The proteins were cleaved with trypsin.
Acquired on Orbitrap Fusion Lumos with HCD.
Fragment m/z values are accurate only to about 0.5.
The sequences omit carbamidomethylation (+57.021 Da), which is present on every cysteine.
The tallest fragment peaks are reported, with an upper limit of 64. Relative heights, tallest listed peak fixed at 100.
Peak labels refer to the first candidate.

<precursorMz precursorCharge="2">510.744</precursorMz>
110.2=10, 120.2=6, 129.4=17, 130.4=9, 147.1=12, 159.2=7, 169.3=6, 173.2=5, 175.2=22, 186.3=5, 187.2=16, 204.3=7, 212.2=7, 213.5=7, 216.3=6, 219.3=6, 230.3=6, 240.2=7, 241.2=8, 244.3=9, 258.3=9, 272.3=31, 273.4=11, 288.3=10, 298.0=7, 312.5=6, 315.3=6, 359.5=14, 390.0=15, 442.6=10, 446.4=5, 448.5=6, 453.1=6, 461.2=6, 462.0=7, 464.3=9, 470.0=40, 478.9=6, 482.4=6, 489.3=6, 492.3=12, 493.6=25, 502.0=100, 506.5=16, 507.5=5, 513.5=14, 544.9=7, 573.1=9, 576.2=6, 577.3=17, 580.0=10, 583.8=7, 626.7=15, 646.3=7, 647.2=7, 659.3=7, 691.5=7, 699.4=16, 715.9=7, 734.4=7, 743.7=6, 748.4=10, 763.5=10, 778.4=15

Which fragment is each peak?
175.2 → y1 +R
288.3 → y2 +L
359.5 → y3 +A
506.5 → y4 +M[+15.9949]
577.3 → y5 +A
763.5 → y7 +GE
258.3 → b2 +QE
315.3 → b3 +G
489.3 → y4-NH3
240.2 → b2-H2O
241.2 → b2-NH3
230.3 → a2
502.0 → precursor-H2O^2
507.5 → y4 M+1

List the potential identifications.
QEGEAM[+15.9949]ALR
Probability correct: 0.99

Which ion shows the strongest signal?
m/z: 502.0 | Ion: precursor-H2O^2 | Description: the whole peptide after loss of water

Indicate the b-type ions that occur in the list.
b2 and b3.

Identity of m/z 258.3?
m/z 258.3 is assigned as b2, that is, the first 2 residues (QE), charge 1+.